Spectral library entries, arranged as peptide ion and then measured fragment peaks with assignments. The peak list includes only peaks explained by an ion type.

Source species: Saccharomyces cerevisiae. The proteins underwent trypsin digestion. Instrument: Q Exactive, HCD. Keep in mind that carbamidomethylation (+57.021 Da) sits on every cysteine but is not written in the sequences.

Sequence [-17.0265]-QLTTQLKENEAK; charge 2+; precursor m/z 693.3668
102.056	218	imm(E)
129.102	989	y1-H2O
130.087	408	y1-NH3
147.113	731	y1
201.088	171	internal EA
201.124	182	y2-NH3
218.150	999	y2
242.152	177	internal QL
326.172	340	b3
409.209	481	b4-H2O
427.220	275	b4
461.241	257	y4
530.789	212	y9++
555.275	347	b5
581.309	201	y10++
590.281	398	y5
684.366	302	p-H2O++
684.864	376	p-NH3++
718.378	836	y6
831.453	453	y7
925.488	192	b8
959.501	249	y8
1168.563	215	b10
Match confidence: high

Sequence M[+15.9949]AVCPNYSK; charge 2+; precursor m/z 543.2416
84.082	999	imm(K-NH3)
129.103	909	y1-H2O
130.087	462	y1-NH3
136.076	581	imm(Y)
147.113	874	y1
191.086	614	a2
219.080	710	b2
254.151	310	b3-CH4SO
318.148	675	b3
511.244	738	p-CH4SO++
534.734	187	p-NH3++
608.302	723	y5
751.309	173	y6-NH3
768.335	650	y6
867.409	485	y7
Match confidence: high

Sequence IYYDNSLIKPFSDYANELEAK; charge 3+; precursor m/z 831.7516
218.151	115	y2
249.160	987	a2
277.155	395	b2
692.328	101	y12++
703.366	83	y6
756.378	208	y13++
774.407	135	y7
912.976	118	y16++
937.470	134	y8
969.998	157	y17++
1027.516	234	y18++
1052.481	87	y9
1100.530	104	y19-NH3++
1109.043	635	y19++
1109.543	999	y19++ M+1
1190.578	246	y20++
1383.645	650	y12
1511.735	141	y13
Match confidence: fairly high

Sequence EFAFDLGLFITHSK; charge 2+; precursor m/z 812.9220
120.081	767	imm(F)
129.102	92	y1-H2O
147.113	96	y1
191.118	115	internal FA-CO
219.113	127	internal FA
234.144	146	y2
249.123	553	a2
259.108	116	b2-H2O
277.119	429	b2
330.145	280	b3-H2O
334.140	269	internal AFD
348.155	350	b3
371.203	269	y3
472.252	497	y4
585.332	222	y5
592.242	176	b5-H2O
639.343	135	y11++
674.867	283	y12++
732.406	393	y6
762.347	174	b7-H2O
803.918	203	p-H2O++
804.423	295	p-H2O++ M+1
845.488	138	y7
902.510	999	y8
1015.595	542	y9
1130.622	669	y10
1277.696	404	y11
1348.732	344	y12
Match confidence: high

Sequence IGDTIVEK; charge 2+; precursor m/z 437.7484
72.082	51	imm(V)
84.081	38	imm(K-NH3)
86.097	999	imm(L/I)
129.103	60	y1-H2O
130.087	22	y1-NH3
143.118	36	a2
147.113	35	y1
171.113	86	b2
258.147	20	a3
276.155	36	y2
369.179	19	b4-H2O
375.224	50	y3
387.190	28	b4
488.313	14	y4
589.357	38	y5
704.384	48	y6
761.403	195	y7
Match confidence: high

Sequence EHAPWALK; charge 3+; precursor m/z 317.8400
70.066	445	imm(P)
84.082	312	imm(K-NH3)
86.097	382	imm(L/I)
110.072	75	imm(H)
129.102	445	y1-H2O
130.086	453	y1-NH3
147.113	999	y1
157.134	262	internal AL-CO
159.092	776	imm(W)
185.129	75	internal AL
242.186	52	y2-H2O
249.098	396	b2-H2O
260.197	429	y2
267.109	249	b2
302.138	77	b5-H2O++
320.136	319	b3-H2O
331.234	714	y3
338.146	422	b3
517.313	72	y4
Match confidence: high